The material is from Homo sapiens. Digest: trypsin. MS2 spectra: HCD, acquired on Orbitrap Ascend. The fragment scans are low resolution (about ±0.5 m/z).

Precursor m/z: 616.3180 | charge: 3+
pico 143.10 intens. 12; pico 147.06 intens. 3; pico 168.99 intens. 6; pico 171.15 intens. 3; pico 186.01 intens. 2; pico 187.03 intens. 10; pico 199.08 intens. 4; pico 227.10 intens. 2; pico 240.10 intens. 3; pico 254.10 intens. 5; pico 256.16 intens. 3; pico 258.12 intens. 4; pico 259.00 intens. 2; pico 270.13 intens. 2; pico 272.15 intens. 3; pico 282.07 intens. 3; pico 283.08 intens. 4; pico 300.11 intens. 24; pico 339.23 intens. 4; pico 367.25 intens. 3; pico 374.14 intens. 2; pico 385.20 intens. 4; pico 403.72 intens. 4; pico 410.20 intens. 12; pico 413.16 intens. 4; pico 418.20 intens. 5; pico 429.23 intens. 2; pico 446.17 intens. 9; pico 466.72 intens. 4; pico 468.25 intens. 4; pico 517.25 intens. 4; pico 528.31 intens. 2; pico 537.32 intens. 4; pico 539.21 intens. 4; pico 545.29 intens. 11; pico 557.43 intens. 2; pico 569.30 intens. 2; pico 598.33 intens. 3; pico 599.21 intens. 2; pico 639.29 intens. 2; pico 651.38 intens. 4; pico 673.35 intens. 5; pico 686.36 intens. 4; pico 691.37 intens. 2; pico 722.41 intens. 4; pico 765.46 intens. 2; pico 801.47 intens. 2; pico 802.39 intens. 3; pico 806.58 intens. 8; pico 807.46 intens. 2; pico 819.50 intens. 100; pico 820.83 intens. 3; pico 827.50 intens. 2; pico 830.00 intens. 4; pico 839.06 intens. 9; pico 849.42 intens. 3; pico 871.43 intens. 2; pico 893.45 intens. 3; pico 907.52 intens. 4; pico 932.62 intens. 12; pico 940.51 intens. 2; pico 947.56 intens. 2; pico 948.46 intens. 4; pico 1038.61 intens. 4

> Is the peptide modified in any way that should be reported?
The answer is yes: a heavy SILAC label on K7 and a heavy SILAC label on K16.

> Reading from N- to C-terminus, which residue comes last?
That is lysine (K).

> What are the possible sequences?
1. AVEEEDK(+8.01)MTPEQLAIK(+8.01) [near certain, 99%]

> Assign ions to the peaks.
143.10 a2, 171.15 b2, 272.15 a3, 300.11 b3, 339.23 y3, 429.23 b4, 446.17 y8-17(2+), 673.35 b6, 806.58 y7, 807.46 y7 iso1, 839.06 y14(2+), 907.52 y8, 940.51 b8, 1038.61 y9

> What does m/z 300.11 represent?
For m/z 300.11, the assignment is b3: the first 3 residues (AVE), charge 1+.

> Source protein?
26S proteasome non-ATPase regulatory subunit 14 (PSMD14, O00487), residues 258 to 273.